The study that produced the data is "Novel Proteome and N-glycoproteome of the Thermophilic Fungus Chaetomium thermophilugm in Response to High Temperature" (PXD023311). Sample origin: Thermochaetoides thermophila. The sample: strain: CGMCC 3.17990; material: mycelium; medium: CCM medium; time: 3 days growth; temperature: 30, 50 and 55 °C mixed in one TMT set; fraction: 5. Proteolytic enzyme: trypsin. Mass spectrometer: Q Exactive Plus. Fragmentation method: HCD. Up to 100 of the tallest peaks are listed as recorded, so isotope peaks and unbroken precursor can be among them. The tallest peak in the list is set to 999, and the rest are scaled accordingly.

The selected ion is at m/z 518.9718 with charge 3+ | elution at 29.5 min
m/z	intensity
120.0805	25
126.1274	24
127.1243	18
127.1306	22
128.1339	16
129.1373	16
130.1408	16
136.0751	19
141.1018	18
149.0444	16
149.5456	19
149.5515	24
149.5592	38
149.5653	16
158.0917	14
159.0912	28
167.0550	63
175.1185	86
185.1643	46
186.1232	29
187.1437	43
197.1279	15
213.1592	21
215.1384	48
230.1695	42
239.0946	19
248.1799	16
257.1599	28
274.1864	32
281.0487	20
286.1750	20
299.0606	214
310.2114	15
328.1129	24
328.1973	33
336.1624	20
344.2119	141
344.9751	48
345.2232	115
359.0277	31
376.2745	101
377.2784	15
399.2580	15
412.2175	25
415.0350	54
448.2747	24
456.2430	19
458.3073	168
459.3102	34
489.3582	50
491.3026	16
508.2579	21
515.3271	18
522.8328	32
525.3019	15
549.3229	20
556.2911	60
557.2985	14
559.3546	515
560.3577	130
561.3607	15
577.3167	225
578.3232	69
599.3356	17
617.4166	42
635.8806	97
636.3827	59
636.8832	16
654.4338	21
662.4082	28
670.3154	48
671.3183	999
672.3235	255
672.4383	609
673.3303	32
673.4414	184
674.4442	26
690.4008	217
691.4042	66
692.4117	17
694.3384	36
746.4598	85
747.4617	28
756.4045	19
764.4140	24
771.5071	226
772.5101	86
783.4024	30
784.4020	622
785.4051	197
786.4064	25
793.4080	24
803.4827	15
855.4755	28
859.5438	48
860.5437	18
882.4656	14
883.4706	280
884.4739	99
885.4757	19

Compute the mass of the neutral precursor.
1553.894 Da; that is (m/z − 1.00728) times 3.

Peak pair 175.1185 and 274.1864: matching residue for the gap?
The gap amounts to 99.0679; the matching residue is valine (V) at residue mass 99.0684.

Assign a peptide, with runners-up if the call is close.
#1 [TMT6plex]-NPDDIVITLAVR | 0.99

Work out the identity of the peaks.
175.1185,y1
274.1864,y2
345.2232,y3
458.3073,y4
559.3546,y5
672.4383,y6
771.5071,y7
344.2119,b1
556.2911,b3
671.3183,b4
784.4020,b5
883.4706,b6
158.0917,y1-NH3
257.1599,y2-NH3
328.1973,y3-NH3
654.4338,y6-H2O
491.3026,y9-H2O++
756.4045,a5
855.4755,a6
185.1643,int IV-CO
187.1437,int IT-CO
197.1279,int IT-H2O
213.1592,int IV
215.1384,int IT
286.1750,int TLA
328.1129,int PDD
399.2580,int ITLA
230.1695,intact tag
126.1274,reporter ion
127.1243,reporter ion
127.1306,reporter ion
128.1339,reporter ion
129.1373,reporter ion
130.1408,reporter ion
459.3102,y4 isotope
557.2985,b3 isotope
560.3577,y5 isotope
561.3607,y5 2nd isotope
672.3235,b4 isotope
673.3303,b4 2nd isotope
673.4414,y6 isotope
674.4442,y6 2nd isotope
772.5101,y7 isotope
785.4051,b5 isotope
786.4064,b5 2nd isotope
884.4739,b6 isotope
885.4757,b6 2nd isotope

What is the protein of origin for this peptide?
3-ketoacyl-CoA thiolase-like protein (CTHT_0064710, G0SG18, Chaetomium thermophilum), residues 26 to 37.

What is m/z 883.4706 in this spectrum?
The annotation at m/z 883.4706 is b6, which stands for the first 6 residues (NPDDIV), charge 1+.

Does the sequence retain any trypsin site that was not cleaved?
None.

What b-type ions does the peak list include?
b1, b3, b4, b5 and b6.